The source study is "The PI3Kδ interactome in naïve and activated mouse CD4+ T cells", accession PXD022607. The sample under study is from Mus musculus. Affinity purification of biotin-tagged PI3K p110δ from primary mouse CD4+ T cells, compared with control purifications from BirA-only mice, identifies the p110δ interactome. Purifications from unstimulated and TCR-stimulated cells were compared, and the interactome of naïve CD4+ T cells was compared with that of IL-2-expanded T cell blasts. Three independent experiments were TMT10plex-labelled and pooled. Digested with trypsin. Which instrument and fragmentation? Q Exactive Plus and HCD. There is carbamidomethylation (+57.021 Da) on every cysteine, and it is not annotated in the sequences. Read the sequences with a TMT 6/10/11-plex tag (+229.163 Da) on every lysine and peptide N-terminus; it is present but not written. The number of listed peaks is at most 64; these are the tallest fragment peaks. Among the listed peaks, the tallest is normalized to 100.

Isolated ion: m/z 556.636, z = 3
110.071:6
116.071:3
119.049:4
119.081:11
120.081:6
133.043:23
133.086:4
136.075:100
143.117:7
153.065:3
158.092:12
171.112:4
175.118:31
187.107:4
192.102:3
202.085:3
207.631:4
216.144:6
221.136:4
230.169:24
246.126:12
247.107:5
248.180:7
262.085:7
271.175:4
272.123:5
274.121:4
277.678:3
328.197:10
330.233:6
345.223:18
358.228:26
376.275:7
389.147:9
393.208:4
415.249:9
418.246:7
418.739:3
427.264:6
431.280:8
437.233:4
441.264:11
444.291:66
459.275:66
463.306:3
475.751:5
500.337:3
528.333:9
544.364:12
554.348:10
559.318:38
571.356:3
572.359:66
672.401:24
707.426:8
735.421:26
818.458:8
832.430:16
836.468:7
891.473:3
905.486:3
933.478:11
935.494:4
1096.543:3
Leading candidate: QTLYTCLDVGLR (99%)
Molecular formula: C70[13C]4H123N18[15N]O22S; Explained intensity: 83%; Cleavages seen: 10 of 11; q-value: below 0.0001; Organism: Mus musculus; Order not fixed by the main ion series: G10-L11
Fragment matches:
* 175.118 = y1+
* 345.223 = y3+
* 444.291 = y4+
* 559.318 = y5+
* 672.401 = y6+
* 832.430 = y7+
* 933.478 = y8+
* 1096.543 = y9+
* 358.228 = b1+
* 459.275 = b2+
* 572.359 = b3+
* 735.421 = b4+
* 836.468 = b5+
* 158.092 = y1-NH3+
* 271.175 = y2-NH3+
* 328.197 = y3-NH3+
* 427.264 = y4-NH3+
* 441.264 = b2-H2O+
* 554.348 = b3-H2O+
* 818.458 = b5-H2O+
* 330.233 = a1+
* 431.280 = a2+
* 544.364 = a3+
* 707.426 = a4+
* 143.117 = int(GL-CO)
* 171.112 = int(GL)
* 246.126 = int(CL-CO)
* 262.085 = int(TC)
* 272.123 = int(DVG)
* 274.121 = int(CL)
* 389.147 = int(CLD)
* 133.043 = immonium C(cam)
* 136.075 = immonium Y
* 230.169 = cleaved tag